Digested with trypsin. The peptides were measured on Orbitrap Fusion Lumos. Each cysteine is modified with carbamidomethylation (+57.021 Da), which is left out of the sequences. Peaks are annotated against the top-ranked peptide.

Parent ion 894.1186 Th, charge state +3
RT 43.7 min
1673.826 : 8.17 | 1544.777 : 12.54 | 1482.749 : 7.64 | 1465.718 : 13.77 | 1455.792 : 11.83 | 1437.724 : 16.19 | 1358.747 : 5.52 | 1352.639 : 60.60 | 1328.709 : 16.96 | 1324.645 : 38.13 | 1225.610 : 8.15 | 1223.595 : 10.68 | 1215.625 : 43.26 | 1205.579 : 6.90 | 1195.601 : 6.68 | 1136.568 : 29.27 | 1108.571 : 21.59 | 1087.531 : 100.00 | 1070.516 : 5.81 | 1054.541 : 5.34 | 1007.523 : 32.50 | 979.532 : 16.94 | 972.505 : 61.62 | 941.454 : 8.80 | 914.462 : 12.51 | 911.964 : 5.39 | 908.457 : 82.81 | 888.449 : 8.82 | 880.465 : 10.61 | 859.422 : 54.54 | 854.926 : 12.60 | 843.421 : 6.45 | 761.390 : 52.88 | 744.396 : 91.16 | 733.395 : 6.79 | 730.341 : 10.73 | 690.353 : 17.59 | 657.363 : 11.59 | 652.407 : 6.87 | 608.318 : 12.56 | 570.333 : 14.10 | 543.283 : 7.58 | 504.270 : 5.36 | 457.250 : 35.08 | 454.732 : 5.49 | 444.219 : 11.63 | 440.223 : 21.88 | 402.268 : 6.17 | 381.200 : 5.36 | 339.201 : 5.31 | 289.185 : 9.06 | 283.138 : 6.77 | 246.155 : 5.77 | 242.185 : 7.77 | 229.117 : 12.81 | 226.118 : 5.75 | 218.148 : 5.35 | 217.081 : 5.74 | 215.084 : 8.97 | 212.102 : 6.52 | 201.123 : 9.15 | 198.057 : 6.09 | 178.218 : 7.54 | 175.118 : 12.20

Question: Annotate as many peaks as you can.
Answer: y1 +R (175.118), y2 +A (246.155), y4 +PN (457.250), y5 +L (570.333), y6 +S (657.363), y7 +S (744.396), y8 +D (859.422), y9 +L (972.505), y10 +D (1087.531), y11 +K (1215.625), y11 2+ (608.318), y12 +L (1328.709), y14 +SE (1544.777), y15 +E (1673.826), b4 (444.219), b5 +V (543.283), b6 +F (690.353), b7 +A (761.390), b7 2+ (381.200), b8 +F (908.457), b8 2+ (454.732), b9 +V (1007.523), b9 2+ (504.270), b10 +E (1136.568), b11 +S (1223.595), b12 +E (1352.639), b13 +L (1465.718), b15 2+ +KD (854.926), y4-NH3 (440.223), b11-H2O (1205.579), a7 (733.395), a8 (880.465), a9 (979.532), a10 (1108.571), a11 (1195.601), a12 (1324.645), a13 (1437.724), prec-NH3 3+ (888.449), internal SL (201.123), internal PN (212.102), internal ES (217.081), internal EV (229.117), internal LK (242.185), internal PNA (283.138)

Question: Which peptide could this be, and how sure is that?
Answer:
#1 SRAEVFAFVESELKDLDSSLPNAR (prob. 99%)

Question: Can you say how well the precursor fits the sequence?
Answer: The calculated m/z comes out at 894.1241, for an error of -6.1 ppm.

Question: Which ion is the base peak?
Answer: The peak at m/z 1087.531 is assigned to y10, which represents the last 10 residues (DLDSSLPNAR), charge 1+.

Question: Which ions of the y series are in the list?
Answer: y1, y2, y4, y5, y6, y7, y8, y9, y10, y11, y12, y14 and y15.